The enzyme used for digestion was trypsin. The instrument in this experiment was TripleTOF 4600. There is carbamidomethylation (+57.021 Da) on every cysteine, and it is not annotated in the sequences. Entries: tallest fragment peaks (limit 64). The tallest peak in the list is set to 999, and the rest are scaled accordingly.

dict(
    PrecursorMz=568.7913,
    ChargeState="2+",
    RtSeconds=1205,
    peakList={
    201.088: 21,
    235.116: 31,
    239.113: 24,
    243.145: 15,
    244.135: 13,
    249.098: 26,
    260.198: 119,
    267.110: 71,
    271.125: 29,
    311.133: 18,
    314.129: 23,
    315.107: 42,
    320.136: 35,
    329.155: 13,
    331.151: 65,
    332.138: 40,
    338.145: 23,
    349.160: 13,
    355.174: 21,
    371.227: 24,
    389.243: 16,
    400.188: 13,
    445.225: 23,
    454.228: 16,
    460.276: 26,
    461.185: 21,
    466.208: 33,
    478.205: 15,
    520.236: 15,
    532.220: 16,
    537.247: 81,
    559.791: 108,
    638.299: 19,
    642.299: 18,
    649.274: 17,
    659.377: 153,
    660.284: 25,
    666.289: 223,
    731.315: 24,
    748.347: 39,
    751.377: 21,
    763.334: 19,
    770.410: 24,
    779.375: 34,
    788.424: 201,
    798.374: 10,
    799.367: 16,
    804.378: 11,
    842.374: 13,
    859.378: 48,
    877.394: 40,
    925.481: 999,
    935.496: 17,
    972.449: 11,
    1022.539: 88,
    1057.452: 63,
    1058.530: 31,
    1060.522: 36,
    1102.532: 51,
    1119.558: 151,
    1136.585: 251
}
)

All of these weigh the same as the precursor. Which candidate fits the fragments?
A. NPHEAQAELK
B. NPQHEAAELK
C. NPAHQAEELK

A, sequence NPHEAQAELK. A count of matched b and y ions gives 11 for A, 7 for B and 6 for C.

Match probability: 0.99
Peak labels:
y8	925.481
p	1136.585
y7	788.424
y6	659.377
y2	260.198
p-H2O++	559.791
y9	1022.539
HE internal	267.110
b3-H2O	331.151
b8-H2O	859.378
b3-NH3	332.138
b8	877.394
b7	748.347
HEAQ internal	466.208
HE-H2O internal	249.098
y4	460.276
b6-NH3	660.284
b7-NH3	731.315
y7-H2O	770.410
y3-H2O	371.227
b4-NH3	461.185
EA internal	201.088
b5-NH3	532.220
y3	389.243
y8-H2O++	454.228
b4	478.205
b3	349.160
EAQA internal	400.188
b9-H2O	972.449